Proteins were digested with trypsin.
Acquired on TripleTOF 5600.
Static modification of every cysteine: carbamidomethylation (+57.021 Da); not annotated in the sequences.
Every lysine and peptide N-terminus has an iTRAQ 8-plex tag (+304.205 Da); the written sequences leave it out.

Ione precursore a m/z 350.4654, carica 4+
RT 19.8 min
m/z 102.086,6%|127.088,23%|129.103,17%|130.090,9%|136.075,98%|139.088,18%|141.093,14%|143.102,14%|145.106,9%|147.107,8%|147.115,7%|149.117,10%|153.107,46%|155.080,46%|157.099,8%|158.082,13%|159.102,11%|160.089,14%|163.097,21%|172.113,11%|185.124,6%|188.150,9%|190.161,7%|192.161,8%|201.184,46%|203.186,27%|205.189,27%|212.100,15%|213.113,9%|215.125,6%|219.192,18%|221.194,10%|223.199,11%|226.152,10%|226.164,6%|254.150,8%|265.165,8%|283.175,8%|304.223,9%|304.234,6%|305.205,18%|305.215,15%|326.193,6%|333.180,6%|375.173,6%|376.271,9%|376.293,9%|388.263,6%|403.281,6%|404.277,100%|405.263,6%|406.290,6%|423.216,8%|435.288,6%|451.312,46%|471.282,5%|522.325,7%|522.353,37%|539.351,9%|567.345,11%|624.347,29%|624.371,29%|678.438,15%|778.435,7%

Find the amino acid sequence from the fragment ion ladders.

The precursor, m/z 350.4654 with charge state 4+, has neutral mass 1397.832 Da.

The y ladder begins at 19.018 (water plus a proton) and is read from the C-terminus:
y1 451.312: +432.294 = K(+304.21)
y2 522.353: +71.041 = A
y? 678.438: +156.085 = possibly R, or G + V
The gap from the last y ion to the whole peptide (MH+) is 720.40, which corresponds to unidentified residues

We read the b series from the N-terminus, starting from a proton (1.007):
b1 404.277: +403.270 = V with the terminal +304.21
b2 567.345: +163.068 = Y
b3 624.371: +57.026 = G
b5 778.435: +154.064 = possibly G + P
Remaining mass between the last b ion and MH+ - H2O: 602.39 = unidentified residues

Across the two ladders, b 624.371 to the complement of y 678.438: 97.04 = P
Across the two ladders, b 778.435 to the complement of y 678.438: 57.03 = G
Across the two ladders, b 778.435 to the complement of y 522.353: 99.06 = V

The matched peptide reads VYGPGVAK and has a calculated mass of 1397.849 Da.

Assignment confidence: 0.90
Peak labels:
y1 451.312
y1^2 226.164
y2 522.353
y4 678.438
b1 404.277
b2 567.345
b3 624.371
b5 778.435
a1 376.293
a2 539.351
internal GPG 212.100
internal PGV 254.150
immonium Y 136.075